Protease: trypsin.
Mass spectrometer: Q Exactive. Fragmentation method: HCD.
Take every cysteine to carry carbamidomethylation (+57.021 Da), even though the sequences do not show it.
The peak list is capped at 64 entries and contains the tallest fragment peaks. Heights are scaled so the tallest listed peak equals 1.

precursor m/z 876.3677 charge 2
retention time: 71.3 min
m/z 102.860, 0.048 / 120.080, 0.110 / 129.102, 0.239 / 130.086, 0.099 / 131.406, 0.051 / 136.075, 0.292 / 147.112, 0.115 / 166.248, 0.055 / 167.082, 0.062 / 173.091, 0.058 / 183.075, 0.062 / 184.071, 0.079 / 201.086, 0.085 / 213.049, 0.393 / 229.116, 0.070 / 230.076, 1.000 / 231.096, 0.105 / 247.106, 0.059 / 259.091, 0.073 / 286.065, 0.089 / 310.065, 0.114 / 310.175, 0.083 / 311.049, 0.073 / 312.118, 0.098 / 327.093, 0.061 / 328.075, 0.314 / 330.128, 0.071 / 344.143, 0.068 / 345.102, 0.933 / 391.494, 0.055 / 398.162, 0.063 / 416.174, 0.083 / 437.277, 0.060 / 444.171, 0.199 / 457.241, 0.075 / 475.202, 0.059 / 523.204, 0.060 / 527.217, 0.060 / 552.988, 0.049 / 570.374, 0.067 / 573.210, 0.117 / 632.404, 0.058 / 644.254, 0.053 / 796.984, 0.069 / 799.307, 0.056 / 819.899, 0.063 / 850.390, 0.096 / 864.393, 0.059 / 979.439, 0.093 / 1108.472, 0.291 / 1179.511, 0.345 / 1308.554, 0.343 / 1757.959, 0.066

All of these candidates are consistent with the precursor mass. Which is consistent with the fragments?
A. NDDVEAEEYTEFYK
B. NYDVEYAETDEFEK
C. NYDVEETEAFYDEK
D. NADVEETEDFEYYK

Answer: A, NDDVEAEEYTEFYK. Ion matches (b and y): 13 for A, 1 for B, 1 for C and 3 for D.

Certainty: 0.99
Marked peaks: 120.08 is imm(F); 129.10 is y1-H2O; 130.09 is y1-NH3; 136.08 is imm(Y); 147.11 is y1; 173.09 is internal-EA-CO; 183.08 is internal-EA-H2O; 201.09 is internal-EA; 213.05 is b2-NH3; 229.12 is internal-VE; 230.08 is b2; 231.10 is internal-TE; 259.09 is internal-EE; 310.18 is y2; 327.09 is b3-H2O; 328.08 is b3-NH3; 330.13 is internal-DDV; 344.14 is internal-DVE; 345.10 is b3; 416.17 is a4; 444.17 is b4; 457.24 is y3; 523.20 is internal-EEYT; 573.21 is b5; 644.25 is b6; 850.39 is y6; 979.44 is y7; 1108.47 is y8; 1179.51 is y9; 1308.55 is y10